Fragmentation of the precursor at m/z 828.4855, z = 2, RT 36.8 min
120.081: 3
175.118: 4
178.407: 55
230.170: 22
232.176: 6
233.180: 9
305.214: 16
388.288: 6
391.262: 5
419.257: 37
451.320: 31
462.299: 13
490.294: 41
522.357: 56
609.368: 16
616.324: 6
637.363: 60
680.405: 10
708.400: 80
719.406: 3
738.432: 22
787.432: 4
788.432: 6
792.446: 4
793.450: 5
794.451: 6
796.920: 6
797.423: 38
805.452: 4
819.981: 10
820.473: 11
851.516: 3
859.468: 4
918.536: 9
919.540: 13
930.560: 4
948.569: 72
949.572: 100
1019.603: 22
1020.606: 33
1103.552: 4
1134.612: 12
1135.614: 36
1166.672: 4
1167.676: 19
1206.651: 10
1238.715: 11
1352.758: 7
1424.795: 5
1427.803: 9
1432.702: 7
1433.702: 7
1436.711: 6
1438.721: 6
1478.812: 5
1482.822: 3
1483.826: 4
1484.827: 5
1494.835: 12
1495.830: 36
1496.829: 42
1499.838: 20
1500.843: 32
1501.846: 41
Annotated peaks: 451.32 [y1 +K[TMTpro]] | 522.36 [y2 +A] | 738.43 [y4 +TD] | 851.52 [y5 +L] | 948.57 [y6 +P] | 1166.67 [y8 +FA] | 419.26 [b1 +[TMTpro]-N] | 490.29 [b2 +A] | 637.36 [b3 +F] | 708.40 [b4 +A] | 805.45 [b5 +P] | 918.54 [b6 +L] | 1134.61 [b8 +TD] | 930.56 [y6-H2O] | 788.43 [b5-NH3] | 391.26 [a1] | 462.30 [a2] | 609.37 [a3] | 680.41 [a4] | 120.08 [immonium F] | 305.21 [intact tag]
Best candidate: [TMTpro]-NAFAPLTDAK[TMTpro] (firm, 99%)
Formula: C63[13C]14H124N14[15N]4O21 | Monoisotopic mass: 1654.9540 Da | Share of listed intensity explained: 42% | Cleavages seen: 8 of 9 | Source protein: RNA binding protein fox-1 homolog 1 (RBFOX1, Q9NWB1) | Protein positions: 358-367 | Taxon: Homo sapiens | Observed mass: 1654.956 Da | Specificity: one end was not made by the enzyme | Order not fixed by the main ion series: T7-D8

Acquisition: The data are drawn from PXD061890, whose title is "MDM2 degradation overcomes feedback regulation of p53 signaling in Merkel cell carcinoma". The origin of the sample is Homo sapiens. The study tests whether degrading MDM2 (KTX-049, KT-253) activates p53 more potently than inhibiting it (DS-3032) in Merkel cell carcinoma. In this dataset, virus-positive MCC cell lines MKL-1 and WaGa were treated in triplicate with DMSO, KTX-049 or DS-3032 for 1 or 24 h. Their proteomes were profiled by TMT multiplexing, with each run being one fraction of a cell-line plex. The proteins had been digested by trypsin. Data were collected with HCD fragmentation on Orbitrap Fusion Lumos.